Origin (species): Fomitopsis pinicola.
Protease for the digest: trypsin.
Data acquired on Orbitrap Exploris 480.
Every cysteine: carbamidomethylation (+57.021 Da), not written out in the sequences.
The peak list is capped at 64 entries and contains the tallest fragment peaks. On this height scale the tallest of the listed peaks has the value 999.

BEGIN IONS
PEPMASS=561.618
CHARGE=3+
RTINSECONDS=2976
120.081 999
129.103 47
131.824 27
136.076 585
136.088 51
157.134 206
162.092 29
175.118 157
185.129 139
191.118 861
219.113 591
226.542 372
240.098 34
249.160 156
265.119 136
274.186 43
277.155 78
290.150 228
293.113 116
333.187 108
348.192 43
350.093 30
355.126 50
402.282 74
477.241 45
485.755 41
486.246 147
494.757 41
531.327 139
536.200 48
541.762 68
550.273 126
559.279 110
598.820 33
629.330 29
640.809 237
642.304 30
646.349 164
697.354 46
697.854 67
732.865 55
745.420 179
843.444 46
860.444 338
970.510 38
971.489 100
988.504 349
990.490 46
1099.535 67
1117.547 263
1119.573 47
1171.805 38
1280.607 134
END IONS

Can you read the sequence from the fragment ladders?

The precursor ion (m/z 561.618, charge 3+) has a neutral mass of 1681.832 Da.

y series, read from the C-terminus, beginning at water plus a proton (19.018):
y1 175.118: +156.100 = R
y2 274.186: +99.068 = V
y3 402.282: +128.096 = K
y4 531.327: +129.045 = E
y5 646.349: +115.022 = D
y6 745.420: +99.071 = V
y7 860.444: +115.024 = D
y8 988.504: +128.060 = Q
y9 1117.547: +129.043 = E
y10 1280.607: +163.060 = Y
How far from the last y ion to MH+? 402.23 = a gap (residues unknown)

In the b series, reading runs from the N-terminus and begins at a proton (1.007):
b2 219.113: +218.106 = perhaps A + F (order unknown)
b3 290.150: +71.037 = A

Across the two ladders, b 290.150 to the complement of y 1280.607: 113.09 = L/I

These singly charged ions give only part of the sequence: (218.106 Da)ALYEQDVDEKVR. Each L may be isoleucine.

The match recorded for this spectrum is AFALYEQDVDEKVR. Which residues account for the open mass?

Gap 218.106 -> AF (218.106)
Total: 1681.831 Da calculated, 1681.832 Da from the precursor.

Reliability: 0.99
Annotated peaks: Imm-F 120.081; Imm-Y 136.076; int(AL-CO) 157.134; y1 175.118; int(AL) 185.129; a2 191.118; b2 219.113; int(LY-CO) 249.160; int(YE-CO) 265.119; y2 274.186; int(LY) 277.155; b3 290.150; int(YE) 293.113; int(ALY) 348.192; y3 402.282; y8-H2O^2 485.755; y8-NH3^2 486.246; y8^2 494.757; y4 531.327; int(YEQD) 536.200; y9-H2O^2 550.273; y9^2 559.279; y5-NH3 629.330; y10^2 640.809; y5 646.349; y11^2 697.354; y11^2 13C 697.854; y12^2 732.865; y6 745.420; y7 860.444; y8-H2O 970.510; y8-NH3 971.489; y8 988.504; y9-H2O 1099.535; y9 1117.547; y10 1280.607